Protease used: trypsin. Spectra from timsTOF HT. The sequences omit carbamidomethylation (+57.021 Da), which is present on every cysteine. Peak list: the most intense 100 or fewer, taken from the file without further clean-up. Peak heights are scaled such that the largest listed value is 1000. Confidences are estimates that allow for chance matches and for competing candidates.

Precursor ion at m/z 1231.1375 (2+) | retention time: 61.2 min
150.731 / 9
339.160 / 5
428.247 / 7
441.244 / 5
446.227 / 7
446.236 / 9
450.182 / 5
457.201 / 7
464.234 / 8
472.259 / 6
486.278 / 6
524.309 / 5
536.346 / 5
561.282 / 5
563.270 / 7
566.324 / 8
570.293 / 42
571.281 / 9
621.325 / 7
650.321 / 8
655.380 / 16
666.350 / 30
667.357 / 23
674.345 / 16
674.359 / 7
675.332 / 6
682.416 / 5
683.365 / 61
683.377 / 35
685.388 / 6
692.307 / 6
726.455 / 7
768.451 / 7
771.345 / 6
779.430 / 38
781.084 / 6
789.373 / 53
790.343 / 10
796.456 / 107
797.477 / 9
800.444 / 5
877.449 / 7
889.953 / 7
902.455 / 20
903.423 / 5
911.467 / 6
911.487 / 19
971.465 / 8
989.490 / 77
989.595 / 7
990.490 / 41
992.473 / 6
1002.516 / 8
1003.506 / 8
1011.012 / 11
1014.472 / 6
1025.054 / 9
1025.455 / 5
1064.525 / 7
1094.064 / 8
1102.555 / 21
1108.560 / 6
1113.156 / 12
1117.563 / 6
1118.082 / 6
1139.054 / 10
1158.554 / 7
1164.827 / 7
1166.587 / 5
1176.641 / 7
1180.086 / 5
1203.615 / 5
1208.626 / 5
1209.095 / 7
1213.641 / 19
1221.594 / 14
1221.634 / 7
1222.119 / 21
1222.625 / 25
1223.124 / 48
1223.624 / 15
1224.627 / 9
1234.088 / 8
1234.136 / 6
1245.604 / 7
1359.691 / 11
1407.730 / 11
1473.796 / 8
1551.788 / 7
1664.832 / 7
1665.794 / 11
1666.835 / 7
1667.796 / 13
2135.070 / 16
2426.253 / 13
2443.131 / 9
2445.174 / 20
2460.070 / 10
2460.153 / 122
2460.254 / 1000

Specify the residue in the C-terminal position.
Lysine (K)

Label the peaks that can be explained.
446.236 (y4), 674.345 (y6), 789.373 (y7), 902.455 (y8), 989.490 (y9), 1102.555 (y10), 1665.794 (y15), 889.953 (y16 2+), 1011.012 (y18 2+), 2135.070 (y19), 1117.563 (y20 2+), 441.244 (b4), 570.293 (b5), 683.377 (b6), 796.456 (b7), 911.487 (b8), 1359.691 (b12), 971.465 (y9-H2O), 1108.560 (y20-H2O 2+), 666.350 (b6-NH3), 779.430 (b7-NH3), 655.380 (a6), 1222.119 (prec-H2O 2+), 457.201 (internal NVNE), 667.357 (b6-NH3 isotope), 990.490 (y9 isotope), 1222.625 (prec-H2O 2+ isotope), 1223.124 (prec-H2O 2+ 2nd isotope), 1223.624 (prec-H2O 2+ 3rd isotope)

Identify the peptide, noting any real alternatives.
LNVNELIN(deam)GN(deam)YLISLDLDNGQK - 0.98

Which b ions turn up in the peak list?
b4, b5, b6, b7, b8 and b12.

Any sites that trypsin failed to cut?
None were missed.

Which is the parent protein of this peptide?
T9SS C-terminal target domain-containing protein (D1631_16415, A0A3M7TIM7), residues 703 to 724 (not unique: other genes encoding it, 1).

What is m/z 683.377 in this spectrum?
The ion observed at m/z 683.377 is b6. It represents the first 6 residues (LNVNEL), charge 1+.